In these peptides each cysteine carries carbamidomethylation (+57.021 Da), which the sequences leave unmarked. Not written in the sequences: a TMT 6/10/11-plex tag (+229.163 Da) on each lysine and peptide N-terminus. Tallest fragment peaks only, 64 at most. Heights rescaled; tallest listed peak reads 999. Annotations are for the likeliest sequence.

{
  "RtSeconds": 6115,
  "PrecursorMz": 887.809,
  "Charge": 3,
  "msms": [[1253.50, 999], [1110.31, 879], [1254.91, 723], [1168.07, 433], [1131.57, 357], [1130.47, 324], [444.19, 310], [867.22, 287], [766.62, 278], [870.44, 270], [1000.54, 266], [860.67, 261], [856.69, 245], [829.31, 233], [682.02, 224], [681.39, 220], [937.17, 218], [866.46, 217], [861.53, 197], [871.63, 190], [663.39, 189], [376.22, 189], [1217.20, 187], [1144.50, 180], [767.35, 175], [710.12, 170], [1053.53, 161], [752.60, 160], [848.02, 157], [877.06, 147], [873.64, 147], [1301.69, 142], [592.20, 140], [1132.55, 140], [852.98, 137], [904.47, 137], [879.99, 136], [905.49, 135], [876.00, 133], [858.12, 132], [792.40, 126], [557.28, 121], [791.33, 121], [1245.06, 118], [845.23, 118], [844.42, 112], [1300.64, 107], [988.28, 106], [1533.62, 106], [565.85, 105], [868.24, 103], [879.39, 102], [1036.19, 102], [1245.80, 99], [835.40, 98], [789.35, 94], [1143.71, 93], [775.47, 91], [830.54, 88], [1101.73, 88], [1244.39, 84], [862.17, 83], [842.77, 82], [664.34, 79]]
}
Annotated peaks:
- y_8+, 1130.47
- b_2+, 444.19
- b_12++, 766.62
- b_14-H2O++, 870.44
- y_13++, 829.31
- b_10++, 681.39
- y_15++, 937.17
- y_4+, 663.39
- y_1+, 376.22
- b_8-NH3+, 1144.50
- b_11++, 710.12
- y_17++, 1053.53
- y_3+, 592.20
- y_6+, 904.47
- b_3+, 557.28
- y_5+, 791.33
- y_10+, 1300.64
- y_8++, 565.85
- b_14++, 879.39
- b_5+, 789.35
- b_19++, 1143.71
- y_4+ isotope, 664.34
Potential peptides:
  VDLMTSERAEGIPELQASEK | secure, 99%
Calculated monoisotopic mass: 2660.4097 Da
Explained intensity: 30%
Cleavages seen: 12 of 19
Protein's organism: Mus musculus

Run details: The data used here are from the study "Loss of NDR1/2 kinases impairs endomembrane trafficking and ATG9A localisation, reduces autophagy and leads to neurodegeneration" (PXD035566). The sample derives from Mus musculus. For digestion, trypsin was used. Run on Orbitrap Eclipse, fragmented with CID. Low-resolution MS/MS; allow 0.5 m/z on fragment masses.